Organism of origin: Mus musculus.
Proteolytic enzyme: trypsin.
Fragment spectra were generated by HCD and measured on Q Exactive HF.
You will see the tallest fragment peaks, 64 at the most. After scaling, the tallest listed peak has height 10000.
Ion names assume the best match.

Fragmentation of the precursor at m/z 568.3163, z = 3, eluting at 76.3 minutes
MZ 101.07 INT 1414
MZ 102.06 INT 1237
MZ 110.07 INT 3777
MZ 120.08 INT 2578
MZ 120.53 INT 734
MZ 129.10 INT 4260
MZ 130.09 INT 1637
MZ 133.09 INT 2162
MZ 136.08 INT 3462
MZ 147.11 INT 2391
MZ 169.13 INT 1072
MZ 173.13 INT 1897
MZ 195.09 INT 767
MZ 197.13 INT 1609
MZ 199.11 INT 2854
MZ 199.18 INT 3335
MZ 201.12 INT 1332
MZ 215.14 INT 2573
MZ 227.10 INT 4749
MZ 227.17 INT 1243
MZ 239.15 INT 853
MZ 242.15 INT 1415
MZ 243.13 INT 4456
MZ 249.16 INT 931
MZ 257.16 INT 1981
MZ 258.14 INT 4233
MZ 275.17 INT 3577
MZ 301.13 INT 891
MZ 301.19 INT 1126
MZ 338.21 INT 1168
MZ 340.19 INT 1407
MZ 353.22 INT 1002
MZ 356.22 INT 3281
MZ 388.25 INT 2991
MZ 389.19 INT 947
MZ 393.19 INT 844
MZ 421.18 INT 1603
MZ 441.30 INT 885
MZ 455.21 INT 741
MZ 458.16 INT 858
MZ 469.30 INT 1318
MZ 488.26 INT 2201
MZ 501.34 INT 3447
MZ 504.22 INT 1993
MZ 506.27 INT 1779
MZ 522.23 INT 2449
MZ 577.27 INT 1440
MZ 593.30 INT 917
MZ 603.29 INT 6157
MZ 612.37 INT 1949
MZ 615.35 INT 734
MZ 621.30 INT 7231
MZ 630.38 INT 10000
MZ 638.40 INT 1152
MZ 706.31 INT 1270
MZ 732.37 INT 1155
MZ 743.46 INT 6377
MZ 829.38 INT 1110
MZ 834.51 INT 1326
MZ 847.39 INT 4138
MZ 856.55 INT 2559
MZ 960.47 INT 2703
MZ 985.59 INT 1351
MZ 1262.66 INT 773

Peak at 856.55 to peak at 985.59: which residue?
The residue mass of glutamate (E) is 129.04, which matches the gap of 129.04.

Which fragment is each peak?
630.38  y5
621.30  b6
743.46  y6
603.29  b6-H2O
227.10  int(PE)
243.13  int(EL)
129.10  y1-H2O
258.14  y2-NH3
847.39  b8
110.07  immonium H
275.17  y2
501.34  y4
199.18  int(LI-CO)
356.22  int(ELI)
388.25  y3
199.11  int(PE-CO)
960.47  b9
215.14  int(EL-CO)
856.55  y7
522.23  b5
147.11  y1
504.22  b5-H2O
257.16  y2-H2O
612.37  y5-H2O
173.13  int(TV-CO)
506.27  int(PAHTV)
130.09  y1-NH3
197.13  int(VP)
421.18  b4
242.15  int(LQ)
101.07  immonium Q
340.19  int(PEL)
985.59  y8
201.12  int(TV)
469.30  int(LIEL)
227.17  int(LI)
102.06  immonium E
338.21  int(ELI-H2O)
829.38  b8-H2O
169.13  int(VP-CO)
593.30  a6
393.19  a4

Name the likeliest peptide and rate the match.
DPAHTVPELIELLQK, probability 0.99